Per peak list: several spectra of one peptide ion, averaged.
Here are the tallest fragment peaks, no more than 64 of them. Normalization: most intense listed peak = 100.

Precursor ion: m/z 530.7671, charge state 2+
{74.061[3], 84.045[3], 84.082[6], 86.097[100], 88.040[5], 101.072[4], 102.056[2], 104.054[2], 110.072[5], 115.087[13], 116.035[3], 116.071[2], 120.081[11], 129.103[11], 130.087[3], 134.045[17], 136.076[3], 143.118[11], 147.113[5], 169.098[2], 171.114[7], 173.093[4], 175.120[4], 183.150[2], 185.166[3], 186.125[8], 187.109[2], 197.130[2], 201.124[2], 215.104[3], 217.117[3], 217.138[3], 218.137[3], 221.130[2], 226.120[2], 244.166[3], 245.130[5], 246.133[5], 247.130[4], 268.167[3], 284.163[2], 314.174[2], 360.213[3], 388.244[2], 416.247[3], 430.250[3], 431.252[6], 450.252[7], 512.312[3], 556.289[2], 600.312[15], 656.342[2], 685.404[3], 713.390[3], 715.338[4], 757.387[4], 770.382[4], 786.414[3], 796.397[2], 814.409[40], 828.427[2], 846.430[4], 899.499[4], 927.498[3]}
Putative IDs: {"VDVRDATGID": "high, 99%"}
Modified residues: none; Molecular formula: C43H73N13O18; Calculated monoisotopic mass: 1059.5197 Da; Matched intensity: 55%; Backbone bonds with an ion: 6 of 9; Species: Escherichia coli; Residues whose order the peaks leave open: V1-D2, R4-A6
Peak identities:
{74.061[3] imm T, 84.045[3] ?, 84.082[6] ?, 86.097[100] imm L/I, 88.040[5] imm D, 101.072[4] ?, 102.056[2] ?, 104.054[2] ?, 110.072[5] ?, 115.087[13] ?, 116.035[3] y1-H2O, 116.071[2] ?, 120.081[11] ?, 129.103[11] ?, 130.087[3] ?, 134.045[17] y1, 136.076[3] ?, 143.118[11] internal GI-CO, 147.113[5] ?, 169.098[2] ?, 171.114[7] internal GI, 173.093[4] internal AT, 175.120[4] ?, 183.150[2] ?, 185.166[3] ?, 186.125[8] ?, 187.109[2] a2, 197.130[2] ?, 201.124[2] ?, 215.104[3] b2, 217.117[3] ?, 217.138[3] ?, 218.137[3] ?, 221.130[2] ?, 226.120[2] ?, 244.166[3] ?, 245.130[5] ?, 246.133[5] ?, 247.130[4] y2, 268.167[3] ?, 284.163[2] ?, 314.174[2] b3, 360.213[3] ?, 388.244[2] ?, 416.247[3] ?, 430.250[3] ?, 431.252[6] ?, 450.252[7] ?, 512.312[3] ?, 556.289[2] ?, 600.312[15] ?, 656.342[2] b6, 685.404[3] ?, 713.390[3] ?, 715.338[4] ?, 757.387[4] b7, 770.382[4] ?, 786.414[3] a8, 796.397[2] b8-H2O, 814.409[40] b8, 828.427[2] y8-H2O, 846.430[4] y8, 899.499[4] a9, 927.498[3] b9}

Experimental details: Material from Escherichia coli was analysed. Fragmented by HCD.